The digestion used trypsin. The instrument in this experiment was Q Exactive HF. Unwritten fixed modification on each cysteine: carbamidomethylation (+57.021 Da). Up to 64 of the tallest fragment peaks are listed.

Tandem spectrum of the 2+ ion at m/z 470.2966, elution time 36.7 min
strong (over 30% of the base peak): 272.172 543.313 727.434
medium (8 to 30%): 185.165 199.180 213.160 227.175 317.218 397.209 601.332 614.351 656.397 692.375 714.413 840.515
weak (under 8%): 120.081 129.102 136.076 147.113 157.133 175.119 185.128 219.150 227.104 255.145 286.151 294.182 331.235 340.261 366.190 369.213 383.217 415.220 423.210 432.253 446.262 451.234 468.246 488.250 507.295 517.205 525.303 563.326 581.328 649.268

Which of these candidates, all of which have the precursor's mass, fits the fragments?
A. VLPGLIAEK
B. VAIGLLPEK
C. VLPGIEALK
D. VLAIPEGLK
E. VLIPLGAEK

D - VLAIPEGLK. How many b and y ions does each candidate match? 4 for A, 3 for B, 5 for C, 8 for D and 5 for E.

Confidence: 99%
Assigned peaks: 129.102 (y1-H2O), 147.113 (y1), 157.133 (internal LA-CO), 185.128 (internal LA), 185.165 (a2), 213.160 (b2), 227.104 (internal PE), 317.218 (y3), 397.209 (internal IPEG), 446.262 (y4), 525.303 (y5-H2O), 543.313 (y5), 656.397 (y6), 727.434 (y7), 840.515 (y8)
Probable second peptide in the scan: LLILTDPR/2 at m/z 470.80, with 175.119 (y1), 227.175 (b2), 272.172 (y2), 340.261 (b3), 488.250 (y4), 601.332 (y5), 714.413 (y6)